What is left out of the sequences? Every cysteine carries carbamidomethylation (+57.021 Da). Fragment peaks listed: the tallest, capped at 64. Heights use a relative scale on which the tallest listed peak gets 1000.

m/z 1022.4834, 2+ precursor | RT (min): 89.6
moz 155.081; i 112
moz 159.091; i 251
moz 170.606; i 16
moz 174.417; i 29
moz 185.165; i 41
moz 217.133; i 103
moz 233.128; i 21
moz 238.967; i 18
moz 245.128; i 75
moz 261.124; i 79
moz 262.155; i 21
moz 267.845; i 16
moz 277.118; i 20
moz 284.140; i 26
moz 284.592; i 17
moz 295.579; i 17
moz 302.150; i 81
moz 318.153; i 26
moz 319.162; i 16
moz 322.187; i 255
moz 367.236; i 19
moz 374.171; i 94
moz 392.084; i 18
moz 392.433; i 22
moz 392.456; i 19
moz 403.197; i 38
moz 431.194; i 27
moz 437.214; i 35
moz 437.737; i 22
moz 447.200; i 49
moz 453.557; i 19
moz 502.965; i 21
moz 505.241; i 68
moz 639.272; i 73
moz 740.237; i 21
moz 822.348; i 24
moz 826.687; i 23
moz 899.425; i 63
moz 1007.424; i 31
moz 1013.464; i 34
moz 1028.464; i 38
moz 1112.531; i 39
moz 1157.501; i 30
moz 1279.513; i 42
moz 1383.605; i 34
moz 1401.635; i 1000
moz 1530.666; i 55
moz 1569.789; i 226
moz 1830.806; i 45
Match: IVGPFEPFEEFLSDDFR
Probability: 0.90
Mass error: -5.0 ppm
Bond coverage: 9 of 16
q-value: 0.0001
Protein match: Putative udp-glucose glycoprotein:glucosyltransferase (A0A3Q0KM82)
Taxon: Schistosoma mansoni
Measured neutral mass: 2042.952 Da
Order not shown by the fragments: I1-P4, P7-F8, F11-L12, S13-D14, F16-R17
Annotated peaks:
internal-GP 155.081
a2 185.165
internal-PF-CO 217.133
internal-PF 245.128
internal-FE 277.118
internal-GPF 302.150
y2 322.187
b4 367.236
internal-PFE 374.171
internal-GPFE 431.194
y3 437.214
y5 639.272
y7 899.425
parent-H2O²⁺ 1013.464
y8 1028.464
y9 1157.501
y11-H2O 1383.605
y11 1401.635
y12 1530.666

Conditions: organism=Schistosoma mansoni. Experimental condition: material: esophageal fragment; time: adult, 45 days after mouse infection. Protein digestion was performed with trypsin.